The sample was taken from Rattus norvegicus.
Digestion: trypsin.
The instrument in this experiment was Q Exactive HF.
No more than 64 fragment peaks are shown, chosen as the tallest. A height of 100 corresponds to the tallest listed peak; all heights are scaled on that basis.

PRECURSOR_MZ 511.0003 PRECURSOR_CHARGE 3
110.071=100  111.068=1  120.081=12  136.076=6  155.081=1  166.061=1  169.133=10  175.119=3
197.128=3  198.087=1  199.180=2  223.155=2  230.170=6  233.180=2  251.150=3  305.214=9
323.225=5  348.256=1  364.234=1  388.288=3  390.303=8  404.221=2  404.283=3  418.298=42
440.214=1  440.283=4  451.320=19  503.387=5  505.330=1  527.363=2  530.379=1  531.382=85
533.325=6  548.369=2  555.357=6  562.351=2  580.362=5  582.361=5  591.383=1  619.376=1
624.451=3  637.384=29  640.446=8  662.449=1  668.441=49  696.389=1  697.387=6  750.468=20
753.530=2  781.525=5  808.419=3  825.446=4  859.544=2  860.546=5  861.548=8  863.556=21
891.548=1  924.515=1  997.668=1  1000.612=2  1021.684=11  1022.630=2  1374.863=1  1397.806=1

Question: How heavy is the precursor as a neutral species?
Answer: Subtract 1.00728 from the m/z and multiply the result by 3: 1529.979 Da.

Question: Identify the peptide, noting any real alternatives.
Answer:
- (+304.21)-LIHLLGEK(+304.21) (very strong)

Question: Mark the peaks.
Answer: {"110.071": "imm. H", "531.382": "b2", "668.441": "b3", "418.298": "b1", "637.384": "y3", "863.556": "y5", "750.468": "y4", "451.320": "y1", "305.214": "intact tag", "640.446": "a3", "390.303": "a1", "580.362": "y2", "503.387": "a2", "781.525": "b4", "251.150": "internal IH", "753.530": "a4", "223.155": "internal IH-CO", "1000.612": "y6", "562.351": "y2-H2O", "619.376": "y3-H2O", "364.234": "internal IHL"}

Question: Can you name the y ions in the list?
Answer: y1, y2, y3, y4, y5 and y6.

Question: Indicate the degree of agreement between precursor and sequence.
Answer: By calculation the m/z is 511.0003, which means an error of 0.0 ppm.

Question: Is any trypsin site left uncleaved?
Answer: Zero.

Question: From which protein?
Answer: Patatin-like phospholipase domain-containing protein 7 (Pnpla7, Q5BK26), residues 708 to 715.